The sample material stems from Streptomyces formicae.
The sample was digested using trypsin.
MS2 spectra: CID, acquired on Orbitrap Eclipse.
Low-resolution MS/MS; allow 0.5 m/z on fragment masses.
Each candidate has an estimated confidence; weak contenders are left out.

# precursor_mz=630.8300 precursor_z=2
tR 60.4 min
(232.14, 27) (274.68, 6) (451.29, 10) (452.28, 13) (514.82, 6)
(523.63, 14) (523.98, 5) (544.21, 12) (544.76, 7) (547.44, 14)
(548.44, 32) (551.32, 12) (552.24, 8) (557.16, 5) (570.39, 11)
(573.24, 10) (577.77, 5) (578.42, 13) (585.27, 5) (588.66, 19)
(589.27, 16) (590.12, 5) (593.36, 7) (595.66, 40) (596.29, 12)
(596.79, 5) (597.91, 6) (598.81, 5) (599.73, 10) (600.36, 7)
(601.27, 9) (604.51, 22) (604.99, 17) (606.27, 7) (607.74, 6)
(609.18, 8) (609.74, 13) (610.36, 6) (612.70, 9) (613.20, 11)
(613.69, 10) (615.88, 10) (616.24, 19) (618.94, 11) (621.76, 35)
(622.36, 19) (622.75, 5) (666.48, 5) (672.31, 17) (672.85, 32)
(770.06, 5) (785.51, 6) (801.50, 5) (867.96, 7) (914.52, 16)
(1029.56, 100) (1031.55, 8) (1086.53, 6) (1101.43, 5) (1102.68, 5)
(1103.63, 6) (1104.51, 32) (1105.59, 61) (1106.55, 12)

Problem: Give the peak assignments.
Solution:
- y2, 232.14
- b1, 452.28
- b2, 551.32
- b3-18, 604.51
- precursor-18(2+), 621.76
- b3, 622.36
- b4, 785.51
- b5, 914.52
- b6, 1029.56
- b7, 1086.53

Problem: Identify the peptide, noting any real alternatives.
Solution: (tmtpro)-FVAYEDGR (prob. 0.99)

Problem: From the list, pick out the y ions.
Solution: y2.

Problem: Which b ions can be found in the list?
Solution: b1, b2, b3, b4, b5, b6 and b7.

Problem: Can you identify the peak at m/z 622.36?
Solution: The m/z 622.36 peak is b3, meaning the first 3 residues (FVA), charge 1+.

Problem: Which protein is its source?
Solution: Uncharacterized protein (KY5_7900c, A0A291QMY5), residues 220 to 227.